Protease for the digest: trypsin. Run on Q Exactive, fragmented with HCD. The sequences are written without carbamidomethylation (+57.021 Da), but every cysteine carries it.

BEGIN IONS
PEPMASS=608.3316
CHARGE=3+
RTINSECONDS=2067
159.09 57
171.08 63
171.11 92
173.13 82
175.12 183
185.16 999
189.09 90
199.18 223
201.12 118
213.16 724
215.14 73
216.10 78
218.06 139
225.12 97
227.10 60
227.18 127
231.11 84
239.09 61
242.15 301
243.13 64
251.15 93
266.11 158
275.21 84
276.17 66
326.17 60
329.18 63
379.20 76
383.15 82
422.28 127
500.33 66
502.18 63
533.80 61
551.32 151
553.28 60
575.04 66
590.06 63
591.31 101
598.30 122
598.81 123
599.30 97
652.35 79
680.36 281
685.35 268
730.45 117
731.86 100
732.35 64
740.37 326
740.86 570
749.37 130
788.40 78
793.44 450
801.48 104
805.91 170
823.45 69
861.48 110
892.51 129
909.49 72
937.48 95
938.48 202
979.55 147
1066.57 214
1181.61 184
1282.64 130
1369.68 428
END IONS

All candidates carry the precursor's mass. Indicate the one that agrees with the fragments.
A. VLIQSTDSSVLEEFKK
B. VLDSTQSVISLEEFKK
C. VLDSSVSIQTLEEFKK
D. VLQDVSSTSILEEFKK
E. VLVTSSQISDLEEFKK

VLIQSTDSSVLEEFKK, listed as A.

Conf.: confident
Annotated peaks:
y2+ 275.21
y3+ 422.28
y4+ 551.32
y5+ 680.36
y6+ 793.44
y7+ 892.51
y8+ 979.55
y9+ 1066.57
y9++ 533.80
y10+ 1181.61
y10++ 591.31
y11+ 1282.64
y12+ 1369.68
y12++ 685.35
y13++ 749.37
y14++ 805.91
b2+ 213.16
y13-NH3++ 740.86
a2+ 185.16
internal-ST-H2O 171.08
internal-ST 189.09
internal-LI-CO 199.18
internal-LE-CO 215.14
internal-QS 216.10
internal-LE-H2O 225.12
internal-LI 227.18
internal-IQ 242.15
internal-LE 243.13
internal-FK 276.17
internal-IQS 329.18